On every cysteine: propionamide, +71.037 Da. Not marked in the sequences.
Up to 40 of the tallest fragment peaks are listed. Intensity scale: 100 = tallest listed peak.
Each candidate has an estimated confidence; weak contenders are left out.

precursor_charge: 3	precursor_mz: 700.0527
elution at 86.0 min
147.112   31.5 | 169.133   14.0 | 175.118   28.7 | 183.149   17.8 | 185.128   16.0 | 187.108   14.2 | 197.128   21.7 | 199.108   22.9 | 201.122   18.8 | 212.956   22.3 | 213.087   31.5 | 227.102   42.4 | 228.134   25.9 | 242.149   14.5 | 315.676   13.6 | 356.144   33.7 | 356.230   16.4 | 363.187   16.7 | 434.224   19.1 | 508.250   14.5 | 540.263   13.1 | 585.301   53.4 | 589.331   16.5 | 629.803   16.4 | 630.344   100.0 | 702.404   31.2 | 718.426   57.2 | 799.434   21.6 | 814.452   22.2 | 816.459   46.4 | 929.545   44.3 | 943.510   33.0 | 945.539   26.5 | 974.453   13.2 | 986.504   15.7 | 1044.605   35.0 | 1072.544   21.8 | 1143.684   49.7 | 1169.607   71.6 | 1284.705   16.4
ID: KSYPILNIPEELAPVATDK - 99%
Modifications: none
Elemental formula: C96H156N22O30
Monoisotopic mass: 2097.1358 Da
Explained intensity: 60%
Protein: Carboxylic ester hydrolase (BREH1, F6RL89)
Protein positions: 384-402
Species: Bos taurus
Neutral mass: 2097.136 Da
Peptide ends: one end was not made by the enzyme
Residues whose order the peaks leave open: K1-I5, L6-N7, E11-A13, P14-V15, T17-D18
Fragment assignments: y6 at 630.344, y11 at 1169.607, y11++ at 585.301, b7 at 816.459, b8 at 929.545, PE internal at 227.102, PEE internal at 356.144, y9 at 943.510, y1 at 147.112, LN internal at 228.134, b2-NH3 at 199.108, y10 at 1072.544, PV internal at 197.128, b7-NH3 at 799.434, y4 at 434.224, y3 at 363.187, b5 at 589.331, LA internal at 185.128, PV-CO internal at 169.133, y6++ at 315.676, PEELA internal at 540.263

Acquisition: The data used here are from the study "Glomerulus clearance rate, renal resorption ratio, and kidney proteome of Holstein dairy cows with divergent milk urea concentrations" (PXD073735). The analysed material came from Bos taurus. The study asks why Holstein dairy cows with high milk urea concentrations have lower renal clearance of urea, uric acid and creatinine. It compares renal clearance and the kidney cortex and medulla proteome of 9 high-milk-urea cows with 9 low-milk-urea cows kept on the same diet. Experimental condition: strain: German Holstein; material: kidney cortex and medulla; medium: total mixed ration, 15% crude protein. The protease here was trypsin. The mass spectrometer used for acquisition was Q Exactive HF.